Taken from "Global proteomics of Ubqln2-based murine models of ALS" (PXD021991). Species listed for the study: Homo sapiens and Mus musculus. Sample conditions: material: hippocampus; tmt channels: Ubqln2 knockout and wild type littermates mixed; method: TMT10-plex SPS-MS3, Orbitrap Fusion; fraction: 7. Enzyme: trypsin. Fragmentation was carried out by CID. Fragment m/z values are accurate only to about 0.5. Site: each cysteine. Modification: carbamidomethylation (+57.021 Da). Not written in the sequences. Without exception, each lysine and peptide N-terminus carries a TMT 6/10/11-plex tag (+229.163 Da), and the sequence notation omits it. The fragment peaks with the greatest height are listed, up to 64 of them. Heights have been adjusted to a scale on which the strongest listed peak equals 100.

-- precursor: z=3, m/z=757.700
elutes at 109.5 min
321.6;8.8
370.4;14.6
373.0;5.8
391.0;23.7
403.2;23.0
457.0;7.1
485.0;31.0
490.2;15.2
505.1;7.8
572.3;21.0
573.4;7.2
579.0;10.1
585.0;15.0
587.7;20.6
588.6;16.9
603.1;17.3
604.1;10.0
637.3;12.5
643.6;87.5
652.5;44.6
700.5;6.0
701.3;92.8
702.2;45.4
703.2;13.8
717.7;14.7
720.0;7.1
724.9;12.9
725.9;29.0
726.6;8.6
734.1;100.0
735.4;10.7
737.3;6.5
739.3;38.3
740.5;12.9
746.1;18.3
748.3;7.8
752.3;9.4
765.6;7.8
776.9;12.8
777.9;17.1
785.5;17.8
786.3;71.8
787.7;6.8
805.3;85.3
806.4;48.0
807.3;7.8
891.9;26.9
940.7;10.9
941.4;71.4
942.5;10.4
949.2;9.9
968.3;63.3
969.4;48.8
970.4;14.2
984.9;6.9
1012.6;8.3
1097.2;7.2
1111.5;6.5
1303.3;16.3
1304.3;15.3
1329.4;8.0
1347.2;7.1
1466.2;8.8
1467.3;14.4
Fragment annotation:
- 373.0: y3-18
- 391.0: y3
- 403.2: y7^2
- 485.0: y8^2
- 490.2: y4
- 572.3: b3
- 573.4: b3 13C
- 587.7: b8^2
- 637.3: y5
- 652.5: b9^2
- 701.3: b4
- 702.2: b4 13C
- 724.9: b10-18^2
- 734.1: b10^2
- 737.3: y12^2
- 776.9: y13-18^2
- 786.3: y13^2
- 805.3: y7
- 806.4: y7 13C
- 941.4: b14^2
- 968.3: y8
- 969.4: y8 13C
- 984.9: b15^2
Putative peptide: QTLEPCDTEYPAFVSER [99%]
Matched intensity: 59%
Backbone bonds with an ion: 10 of 16
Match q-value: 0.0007